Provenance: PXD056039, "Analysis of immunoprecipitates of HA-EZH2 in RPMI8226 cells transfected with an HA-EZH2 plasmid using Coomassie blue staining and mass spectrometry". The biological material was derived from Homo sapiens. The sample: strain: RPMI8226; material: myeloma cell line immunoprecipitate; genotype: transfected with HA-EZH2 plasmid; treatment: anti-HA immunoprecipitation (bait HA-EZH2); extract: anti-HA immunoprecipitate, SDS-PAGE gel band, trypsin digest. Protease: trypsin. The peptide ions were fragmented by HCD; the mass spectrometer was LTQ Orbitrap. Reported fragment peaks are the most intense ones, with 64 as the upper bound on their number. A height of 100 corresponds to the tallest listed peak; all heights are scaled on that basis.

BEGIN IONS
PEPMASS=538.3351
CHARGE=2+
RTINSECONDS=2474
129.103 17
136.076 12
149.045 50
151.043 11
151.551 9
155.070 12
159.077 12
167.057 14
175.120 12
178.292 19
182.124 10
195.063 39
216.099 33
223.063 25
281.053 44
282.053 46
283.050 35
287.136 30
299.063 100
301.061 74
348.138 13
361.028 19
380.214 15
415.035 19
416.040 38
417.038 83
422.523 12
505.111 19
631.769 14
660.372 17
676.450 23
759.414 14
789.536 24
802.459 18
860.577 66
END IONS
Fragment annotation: 175.12 = y1, 676.45 = y5, 789.54 = y6, 860.58 = y7, 216.10 = b2, 287.14 = b3, 660.37 = b6
Shortlist:
- SQALLFIKR, probability 0.99
Precursor mass error: +0.6 ppm; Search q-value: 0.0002; Source protein: Symplekin (SYMPK, Q92797); Protein's organism: Homo sapiens